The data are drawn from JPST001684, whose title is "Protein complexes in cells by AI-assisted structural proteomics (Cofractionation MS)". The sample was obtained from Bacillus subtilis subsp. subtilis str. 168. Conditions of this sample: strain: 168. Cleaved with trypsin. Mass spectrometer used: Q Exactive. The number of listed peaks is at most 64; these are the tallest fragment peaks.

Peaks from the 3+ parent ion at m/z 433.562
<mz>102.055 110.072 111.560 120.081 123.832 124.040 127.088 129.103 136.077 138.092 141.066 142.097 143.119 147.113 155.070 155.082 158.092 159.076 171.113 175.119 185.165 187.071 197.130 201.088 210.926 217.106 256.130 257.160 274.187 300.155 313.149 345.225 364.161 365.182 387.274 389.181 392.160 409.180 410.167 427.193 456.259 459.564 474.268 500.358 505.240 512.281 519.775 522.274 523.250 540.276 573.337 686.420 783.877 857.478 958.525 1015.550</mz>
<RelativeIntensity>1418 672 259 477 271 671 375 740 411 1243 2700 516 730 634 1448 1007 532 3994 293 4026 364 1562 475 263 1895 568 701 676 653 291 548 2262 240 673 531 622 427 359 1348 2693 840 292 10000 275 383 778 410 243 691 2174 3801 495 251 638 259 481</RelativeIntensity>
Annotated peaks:
mz,ion
175.119,y1 +R
274.187,y2 +V
345.225,y3 +A
474.268,y4 +E
573.337,y5 +V
686.420,y6 +I
857.478,y8 +GN
958.525,y9 +T
1015.550,y10 +G
187.071,b2 +GE
158.092,y1-NH3
257.160,y2-NH3
456.259,y4-H2O
159.076,a2
256.130,a3
127.088,int. PG-CO
143.119,int. AV-CO
155.082,int. PG
171.113,int. AV
201.088,int. EA
300.155,int. VEA
313.149,int. PGTG
427.193,int. PGTGN
540.276,int. PGTGNI
102.055,imm(E)
Likeliest peptide: GEPGTGNIVEAVR
How sure: 0.99
PTMs: none; Formula: C54H91N17O20; Matched intensity: 66%; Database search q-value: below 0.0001; Taxon: Bacillus subtilis; Measured neutral mass: 1297.664 Da; Order not fixed by the main ion series: G1-E2, G6-N7